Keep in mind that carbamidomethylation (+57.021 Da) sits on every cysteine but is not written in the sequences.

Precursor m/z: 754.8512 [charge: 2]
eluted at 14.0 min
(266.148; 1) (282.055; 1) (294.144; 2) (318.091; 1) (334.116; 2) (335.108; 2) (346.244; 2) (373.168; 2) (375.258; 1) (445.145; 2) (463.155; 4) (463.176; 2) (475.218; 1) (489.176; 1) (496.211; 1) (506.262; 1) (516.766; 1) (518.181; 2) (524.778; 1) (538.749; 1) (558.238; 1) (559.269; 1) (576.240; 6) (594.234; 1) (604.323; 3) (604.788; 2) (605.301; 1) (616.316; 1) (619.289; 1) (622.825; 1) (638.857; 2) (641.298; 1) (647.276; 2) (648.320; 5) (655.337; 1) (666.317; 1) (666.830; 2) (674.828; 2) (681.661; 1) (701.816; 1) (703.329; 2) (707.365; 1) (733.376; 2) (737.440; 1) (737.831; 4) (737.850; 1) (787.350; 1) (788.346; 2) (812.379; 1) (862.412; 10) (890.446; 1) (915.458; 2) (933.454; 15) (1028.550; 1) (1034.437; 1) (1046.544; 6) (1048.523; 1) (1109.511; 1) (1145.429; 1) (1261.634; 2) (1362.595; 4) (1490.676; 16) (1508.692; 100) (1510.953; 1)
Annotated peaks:
1508.69 parent
933.45 y8
862.41 y7
1046.54 y9
576.24 b5
463.16 b4
1362.60 b12
604.32 y5
445.15 b4-H2O
674.83 y12++
346.24 y3
1261.63 y11
915.46 y8-H2O
647.28 b6
733.38 y6
335.11 b3
619.29 a6
666.32 y12-NH3++
1145.43 b10-H2O
558.24 b5-H2O
Interpretation: CSSQLAEEEEKAK
ID confidence: 99%
Runners-up: n/a
Precursor mass error: +3.6 ppm | Intensity explained: 67% | Backbone bonds with an ion: 10 of 12 | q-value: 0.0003 | Peptide ends: one end was not made by the enzyme

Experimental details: The biological material was derived from Mus musculus. Sample conditions: material: bone marrow myeloma cells; treatment: immunoprecipitation with anti-YBX1 antibody; extract: YBX1 immunoprecipitate, in-gel trypsin digest. Peptides were generated by digestion with trypsin. Instrument = Q Exactive HF; fragmentation = CID.